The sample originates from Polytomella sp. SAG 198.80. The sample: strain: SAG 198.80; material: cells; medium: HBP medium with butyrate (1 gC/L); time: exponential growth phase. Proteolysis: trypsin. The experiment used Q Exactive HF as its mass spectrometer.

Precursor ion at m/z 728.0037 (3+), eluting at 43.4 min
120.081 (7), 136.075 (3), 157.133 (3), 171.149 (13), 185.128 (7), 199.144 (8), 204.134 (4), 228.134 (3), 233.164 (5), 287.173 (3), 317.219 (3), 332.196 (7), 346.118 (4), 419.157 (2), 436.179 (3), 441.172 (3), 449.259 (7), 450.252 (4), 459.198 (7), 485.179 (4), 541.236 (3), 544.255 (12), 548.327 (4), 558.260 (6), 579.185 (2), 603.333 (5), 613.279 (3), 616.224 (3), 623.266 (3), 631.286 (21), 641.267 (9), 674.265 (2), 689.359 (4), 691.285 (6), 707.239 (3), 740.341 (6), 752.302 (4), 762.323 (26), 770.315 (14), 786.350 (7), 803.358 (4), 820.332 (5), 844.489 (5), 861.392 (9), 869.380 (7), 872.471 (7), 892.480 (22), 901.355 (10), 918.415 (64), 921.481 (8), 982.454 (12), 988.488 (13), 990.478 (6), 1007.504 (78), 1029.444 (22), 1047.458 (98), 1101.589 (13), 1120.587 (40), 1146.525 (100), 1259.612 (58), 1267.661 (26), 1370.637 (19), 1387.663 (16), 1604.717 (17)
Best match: VVESYGC(+57.02)QLVEGVMSHEMK (firm, 99%)
Modifications: carbamidomethylation on C7 | Formula: C92H148N24O31S3 | Calculated monoisotopic mass: 2180.9904 Da | Intensity explained: 56% | Backbone bonds with an ion: 11 of 18 | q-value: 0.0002 | Precursor neutral mass: 2180.989 Da
Ion assignments: imm. Y at 136.075 | a2 at 171.149 | b2 at 199.144 | int GC(+57.02)Q at 346.118 | int GC(+57.02)QL at 459.198 | int MSHE at 485.179 | y4 at 544.255 | y5-H2O at 613.279 | y5 at 631.286 | y6 at 762.323 | y7 at 861.392 | y8 at 918.415 | y9-H2O at 1029.444 | y9 at 1047.458 | y10 at 1146.525 | y11 at 1259.612 | y12-NH3 at 1370.637 | y12 at 1387.663 | y14 at 1604.717